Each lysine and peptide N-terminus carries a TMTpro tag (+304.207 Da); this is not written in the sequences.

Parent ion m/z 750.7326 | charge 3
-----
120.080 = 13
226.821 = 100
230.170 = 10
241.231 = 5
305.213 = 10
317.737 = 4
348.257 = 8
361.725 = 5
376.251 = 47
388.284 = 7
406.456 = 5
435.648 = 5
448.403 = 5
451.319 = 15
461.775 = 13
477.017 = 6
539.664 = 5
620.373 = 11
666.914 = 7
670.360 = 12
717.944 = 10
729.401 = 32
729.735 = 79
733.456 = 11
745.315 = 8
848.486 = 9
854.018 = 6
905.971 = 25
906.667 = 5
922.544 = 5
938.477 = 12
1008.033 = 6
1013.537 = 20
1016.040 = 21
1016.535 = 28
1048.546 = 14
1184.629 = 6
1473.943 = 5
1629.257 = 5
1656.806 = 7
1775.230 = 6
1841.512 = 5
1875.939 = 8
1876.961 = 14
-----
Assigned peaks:
451.319: y1
922.544: y4
461.775: y4++
1184.629: y6
376.251: b1
620.373: b3
733.456: b4
848.486: b5
1048.546: b7-H2O
348.257: a1
729.401: precursor-CH4SO+++
120.080: F immonium
305.213: intact tag
729.735: precursor-CH4SO+++ iso1
Putative peptide: APFLDM(+15.99)AFDEWRK
Confidence: firm, 99%
Competing matches: none
Mods: oxidation on M6
Formula: C92[13C]14H158N20[15N]4O27S
Calculated mass: 2249.1800 Da
Error: -1.8 ppm
Intensity explained: 43%
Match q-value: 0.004
Measured neutral mass: 2249.176 Da
Order taken from the database: P2-F3, M6-A7, F8-D9, E10-R12

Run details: The digesting enzyme was trypsin. The spectra were recorded on Orbitrap Fusion Lumos.